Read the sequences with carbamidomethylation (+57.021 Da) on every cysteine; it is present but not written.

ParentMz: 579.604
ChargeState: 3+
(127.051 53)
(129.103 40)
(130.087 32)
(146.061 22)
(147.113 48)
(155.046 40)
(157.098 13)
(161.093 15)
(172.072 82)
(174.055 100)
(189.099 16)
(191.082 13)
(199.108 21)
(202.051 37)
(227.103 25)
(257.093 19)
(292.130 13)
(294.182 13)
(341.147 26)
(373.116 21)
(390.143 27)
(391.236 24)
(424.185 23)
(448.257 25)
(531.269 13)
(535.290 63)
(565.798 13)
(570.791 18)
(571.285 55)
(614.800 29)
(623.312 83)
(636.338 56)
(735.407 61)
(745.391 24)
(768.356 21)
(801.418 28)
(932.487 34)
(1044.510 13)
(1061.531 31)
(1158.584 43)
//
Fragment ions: 147.11 [y1+ +K], 294.18 [y2+ +F], 391.24 [y3+ +P], 448.26 [y4+ +G], 535.29 [y5+ +S], 636.34 [y6+ +T], 735.41 [y7+ +V], 129.10 [y1-H2O+], 130.09 [y1-NH3+], 341.15 [int PEN]
Peptide matches:
1) (+42.01)-NWTSPENMVTSGPFK (very strong, 99%)
Formula: C77H113N19O25S; Matched intensity: 29%; Bonds covered: 7 of 14; Neutral mass: 1735.790 Da

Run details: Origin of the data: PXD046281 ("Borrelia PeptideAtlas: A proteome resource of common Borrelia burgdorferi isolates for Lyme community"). Sample: Borreliella burgdorferi. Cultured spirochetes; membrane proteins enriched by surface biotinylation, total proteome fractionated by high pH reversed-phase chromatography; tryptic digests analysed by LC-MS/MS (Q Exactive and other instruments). Conditions of this sample: run type: fraction series; strain: B31-5A4; extract: total proteome, high pH reversed-phase fractionation; fraction: fraction 9.